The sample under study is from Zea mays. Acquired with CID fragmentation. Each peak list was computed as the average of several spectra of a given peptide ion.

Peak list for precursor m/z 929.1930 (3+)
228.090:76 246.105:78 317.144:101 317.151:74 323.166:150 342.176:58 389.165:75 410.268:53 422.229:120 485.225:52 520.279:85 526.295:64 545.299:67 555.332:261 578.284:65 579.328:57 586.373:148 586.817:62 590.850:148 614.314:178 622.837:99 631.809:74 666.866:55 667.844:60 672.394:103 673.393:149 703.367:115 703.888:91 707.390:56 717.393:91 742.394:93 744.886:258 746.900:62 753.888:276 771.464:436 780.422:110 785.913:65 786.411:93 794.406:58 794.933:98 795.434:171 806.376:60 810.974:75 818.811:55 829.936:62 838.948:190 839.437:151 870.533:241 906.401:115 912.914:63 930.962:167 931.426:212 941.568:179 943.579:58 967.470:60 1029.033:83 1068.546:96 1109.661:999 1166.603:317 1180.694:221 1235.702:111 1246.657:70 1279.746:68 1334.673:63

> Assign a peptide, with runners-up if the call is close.
SSAAPTVKPPMVPAATVAPAAVVSPVLTR
Certainty: confident

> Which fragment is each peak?
672.394  y6
771.464  y7
870.533  y8
941.568  y9
1109.661  y11
555.332  y11++
1180.694  y12
590.850  y12++
1279.746  y13
246.105  b3
317.144  b4
614.314  b7
742.394  b8
839.437  b9
1166.603  b12
1334.673  b14
667.844  b14++
703.367  b15++
753.888  b16++
838.948  b18++
228.090  b3-H2O
1246.657  b13-NH3
744.886  b16-H2O++
794.406  b17-H2O++
794.933  b17-NH3++
829.936  b18-H2O++
795.434  b17-NH3++ 13C

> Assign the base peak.
Ion y11 is the peak at m/z 1109.661: the last 11 residues (PAAVVSPVLTR), charge 1+.

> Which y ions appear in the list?
y6, y7, y8, y9, y11, y12 and y13.

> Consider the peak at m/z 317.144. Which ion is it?
Identity of m/z 317.144: b4 - the first 4 residues (SSAA), charge 1+.

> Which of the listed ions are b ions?
b3, b4, b7, b8, b9, b12, b14, b15, b16 and b18.